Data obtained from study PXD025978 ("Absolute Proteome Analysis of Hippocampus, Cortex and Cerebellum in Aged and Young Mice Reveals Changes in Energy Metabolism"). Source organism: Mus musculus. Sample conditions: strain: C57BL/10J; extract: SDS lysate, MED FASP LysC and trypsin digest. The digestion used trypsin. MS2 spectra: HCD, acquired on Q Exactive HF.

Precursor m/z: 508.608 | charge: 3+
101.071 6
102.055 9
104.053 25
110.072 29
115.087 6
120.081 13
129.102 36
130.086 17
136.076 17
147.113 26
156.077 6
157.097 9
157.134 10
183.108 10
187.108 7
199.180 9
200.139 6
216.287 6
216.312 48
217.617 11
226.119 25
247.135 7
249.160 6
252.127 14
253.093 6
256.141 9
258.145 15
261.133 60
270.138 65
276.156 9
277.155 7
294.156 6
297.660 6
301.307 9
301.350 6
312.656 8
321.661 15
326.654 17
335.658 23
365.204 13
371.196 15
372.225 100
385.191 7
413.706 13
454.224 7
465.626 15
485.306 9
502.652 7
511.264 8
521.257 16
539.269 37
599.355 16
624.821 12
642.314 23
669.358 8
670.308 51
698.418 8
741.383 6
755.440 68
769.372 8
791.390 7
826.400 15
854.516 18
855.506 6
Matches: {"RAHSSMVGVNLPQK": "99%"}
Mods: none
Explained intensity: 70%
Backbone bonds with an ion: 9 of 13
Protein: Phosphoglycerate kinase 1 (Pgk1, P09411)
Position in protein: 171-184
Peak assignments:
immonium Q 101.071
immonium M 104.053
immonium H 110.072
y1-H2O 129.102
y1-NH3 130.086
y1 147.113
internal VG 157.097
b3++ 183.108
b4-H2O++ 217.617
internal PQ 226.119
y2-NH3 258.145
b5-H2O++ 261.133
b5++ 270.138
b6-H2O++ 326.654
b6++ 335.658
b3 365.204
y3 372.225
b7++ 385.191
b8++ 413.706
y4 485.306
b5-H2O 521.257
b5 539.269
y5 599.355
a6 642.314
b6 670.308
y6 698.418
a7 741.383
y7 755.440
b7 769.372
b8 826.400
y8 854.516